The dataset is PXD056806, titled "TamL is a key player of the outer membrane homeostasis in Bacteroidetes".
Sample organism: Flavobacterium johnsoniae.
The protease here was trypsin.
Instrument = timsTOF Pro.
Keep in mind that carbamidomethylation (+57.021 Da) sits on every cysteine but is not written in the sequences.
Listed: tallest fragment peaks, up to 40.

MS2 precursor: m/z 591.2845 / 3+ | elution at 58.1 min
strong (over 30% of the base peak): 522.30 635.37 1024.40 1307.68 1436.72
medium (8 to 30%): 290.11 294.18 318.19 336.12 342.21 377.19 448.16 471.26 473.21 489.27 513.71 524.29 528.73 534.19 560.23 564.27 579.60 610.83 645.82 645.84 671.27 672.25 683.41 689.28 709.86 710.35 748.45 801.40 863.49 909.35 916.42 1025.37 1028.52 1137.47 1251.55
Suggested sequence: DGYESDKNDIIVEFK
Estimated probability: 0.99
Not ruled out: none
Modifications: none; Elemental formula: C78H118N18O29; Monoisotopic mass: 1770.8312 Da; Error: +0.3 ppm; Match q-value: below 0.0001; Neutral mass: 1770.832 Da; Residues the ladder does not order: D1-Y3, D6-K7, V12-E13, F14-K15
Peak annotations: 294.18 -> y(2); 318.19 -> y(5)^2+; 336.12 -> b(3); 342.21 -> DII internal; 471.26 -> KNDI internal; 489.27 -> y(8)^2+; 522.30 -> y(4); 534.19 -> b(5)-H2O; 560.23 -> b(10)-H2O^2+; 610.83 -> y(10)^2+; 635.37 -> y(5); 645.82 -> y(11)-NH3^2+; 709.86 -> y(12)-H2O^2+; 710.35 -> y(12)-NH3^2+; 748.45 -> y(6); 863.49 -> y(7); 909.35 -> b(8); 1024.40 -> b(9); 1137.47 -> b(10); 1307.68 -> y(11); 1436.72 -> y(12)